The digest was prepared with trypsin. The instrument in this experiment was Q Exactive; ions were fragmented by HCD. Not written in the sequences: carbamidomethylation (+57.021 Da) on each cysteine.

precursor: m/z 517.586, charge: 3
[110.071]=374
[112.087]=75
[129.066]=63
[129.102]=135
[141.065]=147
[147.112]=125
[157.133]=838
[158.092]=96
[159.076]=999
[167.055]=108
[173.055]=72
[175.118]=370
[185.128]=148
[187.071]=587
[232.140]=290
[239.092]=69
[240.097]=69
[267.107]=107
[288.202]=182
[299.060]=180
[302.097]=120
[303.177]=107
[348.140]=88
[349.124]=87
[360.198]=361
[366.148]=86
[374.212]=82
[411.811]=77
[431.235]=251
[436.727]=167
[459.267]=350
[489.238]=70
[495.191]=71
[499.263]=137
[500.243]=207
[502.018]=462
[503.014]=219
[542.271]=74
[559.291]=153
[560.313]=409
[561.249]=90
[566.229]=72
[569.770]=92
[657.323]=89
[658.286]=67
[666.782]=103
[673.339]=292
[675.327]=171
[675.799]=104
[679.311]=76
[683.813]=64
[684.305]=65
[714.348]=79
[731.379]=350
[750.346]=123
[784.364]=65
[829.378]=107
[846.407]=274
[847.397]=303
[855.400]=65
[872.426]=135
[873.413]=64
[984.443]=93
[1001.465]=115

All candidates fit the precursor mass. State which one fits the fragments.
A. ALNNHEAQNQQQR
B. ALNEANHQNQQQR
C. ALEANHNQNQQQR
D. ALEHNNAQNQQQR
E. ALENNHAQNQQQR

A fits best. Series b and y, matched ions: 13 for A, 8 for B, 8 for C, 11 for D and 11 for E.

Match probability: 99%
Marked peaks: 157.133: a2; 110.071: imm H; 175.118: y1; 673.339: y5; 431.235: y3; 436.727: y7^2; 559.291: y4; 185.128: b2; 872.426: y7; 750.346: b7; 1001.465: y8; 303.177: y2; 158.092: y1-NH3; 984.443: y8-NH3; 569.770: y9^2; 561.249: y9-NH3^2; 366.148: NNH internal; 679.311: b6; 112.087: imm R-NH3; 542.271: y4-NH3; 495.191: NNHE internal; 855.400: y7-NH3; 784.364: y6-NH3; 683.813: y11^2